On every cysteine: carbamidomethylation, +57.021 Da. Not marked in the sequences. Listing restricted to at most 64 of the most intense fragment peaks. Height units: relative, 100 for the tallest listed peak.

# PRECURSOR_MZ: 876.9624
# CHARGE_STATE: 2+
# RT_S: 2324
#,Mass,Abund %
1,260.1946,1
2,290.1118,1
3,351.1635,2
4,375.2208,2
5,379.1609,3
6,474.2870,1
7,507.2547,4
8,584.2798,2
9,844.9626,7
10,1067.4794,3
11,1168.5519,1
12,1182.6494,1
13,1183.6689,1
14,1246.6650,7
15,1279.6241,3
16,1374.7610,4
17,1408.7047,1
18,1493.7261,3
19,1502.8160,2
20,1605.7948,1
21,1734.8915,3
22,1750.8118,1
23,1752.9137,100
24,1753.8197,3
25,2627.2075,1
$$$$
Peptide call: YSGAKPTTNM[Oxidation]VIVDIK (confidence 90%)
Mods: oxidation on M10
Elemental formula: C77H129N19O25S
Theoretical neutral mass: 1751.9128 Da
Mass error: -1.4 ppm
Intensity explained: 90%
Bonds covered: 7 of 15
Neutral mass: 1751.910 Da
Order not shown by the fragments: Y1-S2, G3-A4, P6-M10, V11-I12, I15-K16
Matched peaks: prec+ (1752.91), prec-CH4SO++ (844.96), y11+ (1246.67), b5+ (507.25), y12+ (1374.76), b4+ (379.16), b14+ (1493.73), b10+ (1067.48), b12+ (1279.62), a4+ (351.16), y14+ (1502.82), y3+ (375.22), y2+ (260.19), y4+ (474.29), b3-H2O+ (290.11)

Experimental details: Protein cleavage by trypsin. Instrument: timsTOF Pro.